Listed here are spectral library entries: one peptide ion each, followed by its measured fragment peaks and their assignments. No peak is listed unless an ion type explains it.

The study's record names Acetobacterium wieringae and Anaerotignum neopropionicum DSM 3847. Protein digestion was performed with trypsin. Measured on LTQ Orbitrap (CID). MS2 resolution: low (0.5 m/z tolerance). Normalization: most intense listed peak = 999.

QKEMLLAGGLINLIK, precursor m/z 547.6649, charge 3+
373.4 197 y3
427.4 291 b8-H2O++
436.4 269 b8++
464.9 491 b9++
487.1 199 y4
577.6 199 b11++
600.5 425 y5
691.3 329 b13++
713.3 720 y6
726.2 244 b6-NH3
747.8 999 b14++
770.3 444 y7
827.5 828 y8
828.7 273 y8 isotope
Conf.: near certain

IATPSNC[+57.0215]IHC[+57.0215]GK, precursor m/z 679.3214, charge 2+
364.1 68 y3
488.4 24 y8++
501.3 83 y4
536.8 919 y9++
587.3 600 y10++
614.2 30 y5
622.7 116 y11++
670.5 999 precursor-H2O++
774.4 24 y6
857.2 30 b8
975.3 49 y8
1072.4 462 y9
1154.5 59 b10
1173.4 34 y10
Conf.: near certain

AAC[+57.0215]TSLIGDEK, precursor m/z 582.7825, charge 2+
276.1 135 y2
391.2 64 y3
448.4 511 y4
491.1 86 b5
511.7 485 y9++
547.4 127 y10++
573.6 999 precursor-H2O++
674.3 138 y6
717.2 191 b7
761.6 266 y7
774.3 58 b8
862.6 478 y8
1022.3 178 y9
Conf.: near certain

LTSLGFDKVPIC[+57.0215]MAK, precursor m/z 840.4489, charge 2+
509.3 97 y4
601.5 68 b6-H2O
633.6 133 y11++
716.3 51 b7-H2O
719.3 999 y6
720.5 83 y6 isotope
733.4 302 y13++
783.9 100 y14++
818.5 323 y7
831.3 204 precursor-H2O++
862.2 68 b8
943.5 186 b9-H2O
946.4 305 y8
961.6 494 b9
962.6 82 b9 isotope
1061.6 371 y9
1171.6 87 b11
1208.6 159 y10
1209.6 35 y10 isotope
1247.5 33 y11-H2O
1248.4 32 y11-H2O isotope
1265.5 261 y11
1266.4 61 y11 isotope
1331.7 43 b12
1332.6 31 b12 isotope
1533.5 70 b14
1534.7 34 b14 isotope
Conf.: near certain

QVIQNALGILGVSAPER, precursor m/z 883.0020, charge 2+
341.2 58 b3
401.2 450 y3
472.3 451 y4
559.3 999 y5
560.3 85 y5 isotope
637.4 318 b6-NH3
640.3 63 y6-H2O
658.5 252 y6
715.5 899 y7
716.5 62 y7 isotope
750.4 226 b7-NH3
767.3 127 b7
769.4 57 y15++
807.3 188 b8-NH3
819.0 53 y16++
828.4 864 y8
829.5 93 y8 isotope
874.0 844 precursor-H2O++
937.5 267 b9
941.6 123 y9
998.7 557 y10
1033.6 230 b10-NH3
1050.4 395 b10
1107.9 103 b11
1111.6 272 y11
1206.5 653 b12
1296.7 179 y13
1424.7 168 y14
Conf.: near certain